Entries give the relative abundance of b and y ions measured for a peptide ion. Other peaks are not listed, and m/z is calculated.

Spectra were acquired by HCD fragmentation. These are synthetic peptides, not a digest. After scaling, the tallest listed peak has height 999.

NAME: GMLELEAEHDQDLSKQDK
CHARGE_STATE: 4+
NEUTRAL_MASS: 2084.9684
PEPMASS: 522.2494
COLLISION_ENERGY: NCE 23
MZ|relative abundance|Annotation
147.113|33|y1
189.069|110|b2
302.153|32|b3
359.708|28|y6++
431.196|18|b4
471.892|26|y12+++
481.251|18|y8++
514.906|45|y13+++
538.765|12|y9++
544.280|9|b5
552.601|242|y14+++
595.615|240|y15+++
633.309|999|y16+++
671.815|23|y11++
676.990|13|y17+++
707.334|73|y12++
771.855|83|y13++
828.397|211|y14++
892.919|30|y15++
END

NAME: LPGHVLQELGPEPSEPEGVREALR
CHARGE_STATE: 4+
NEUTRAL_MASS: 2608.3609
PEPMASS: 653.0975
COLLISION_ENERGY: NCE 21
MZ|relative abundance|Annotation
175.119|4|y1
211.144|4|b2
373.221|27|b7++
400.741|14|y7++
405.224|6|b4
437.743|210|b8++
447.237|205|y12+++
494.285|224|b9++
504.293|23|b5
513.788|67|y9++
522.602|919|y14+++
522.795|300|b10++
541.609|481|y15+++
571.322|33|b11++
578.309|12|y10++
579.304|105|y16+++
617.377|21|b6
635.843|303|b12++
665.004|13|y18+++
670.352|999|y12++
684.370|13|b13++
734.873|65|y13++
745.436|30|b7
783.400|498|y14++
800.415|8|y22+++
811.910|485|y15++
812.424|377|b23+++
832.766|13|y23+++
868.452|35|y16++
874.478|133|b8
932.974|16|y17++
987.562|153|b9
1026.569|6|y9
1044.584|227|b10
1270.679|20|b12
END

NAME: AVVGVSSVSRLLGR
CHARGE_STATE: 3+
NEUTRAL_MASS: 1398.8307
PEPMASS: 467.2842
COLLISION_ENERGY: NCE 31
MZ|relative abundance|Annotation
171.113|197|b2
175.119|37|y1
232.140|10|y2
270.181|49|b3
327.203|23|b4
345.224|7|y3
400.759|6|y7++
444.275|58|y8++
458.309|6|y4
487.791|210|y9++
528.314|4|b11++
537.325|104|y10++
565.836|647|y11++
615.370|999|y12++
664.904|18|y13++
1055.621|5|b11
END